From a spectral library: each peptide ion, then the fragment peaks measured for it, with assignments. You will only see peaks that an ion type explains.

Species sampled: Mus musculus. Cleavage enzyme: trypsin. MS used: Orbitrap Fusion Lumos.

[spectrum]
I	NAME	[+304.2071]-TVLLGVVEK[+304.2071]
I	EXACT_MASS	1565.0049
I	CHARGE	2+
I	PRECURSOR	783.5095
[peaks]
305.214 80 "intact tag"
378.267 9 "a1"
406.262 89 "b1"
451.320 100 "y1"
477.335 18 "a2"
487.319 15 "b2-H2O"
505.330 83 "b2"
562.352 10 "y2-H2O"
580.362 33 "y2"
590.419 15 "a3"
618.414 86 "b3"
679.430 41 "y3"
731.498 43 "b4"
788.519 49 "b5"
835.519 38 "y5"
859.592 14 "a6"
887.587 42 "b6"
948.603 22 "y6"
986.655 11 "b7"
1061.684 13 "y7"
1115.696 9 "b8"
Probability correct: 99%

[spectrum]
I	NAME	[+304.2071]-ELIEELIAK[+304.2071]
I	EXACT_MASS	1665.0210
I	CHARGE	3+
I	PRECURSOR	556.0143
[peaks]
199.180 4 "int(LI-CO)"
215.139 3 "int(IE-CO)"
227.175 2 "int(LI)"
231.097 2 "int(EE-CO)"
241.082 8 "int(EE-H2O)"
243.134 4 "int(IE)"
259.092 13 "int(EE)"
305.214 7 "intact tag"
372.177 2 "int(IEE)"
406.262 2 "a1"
434.257 18 "b1"
451.320 58 "y1"
519.346 4 "a2"
522.357 93 "y2"
547.341 50 "b2"
632.430 4 "a3"
635.441 27 "y3"
660.425 55 "b3"
748.525 4 "y4"
761.473 3 "a4"
789.468 59 "b4"
890.515 10 "a5"
900.498 2 "b5-H2O"
918.510 100 "b5"
1003.597 4 "a6"
1031.594 21 "b6"
Probability correct: 99%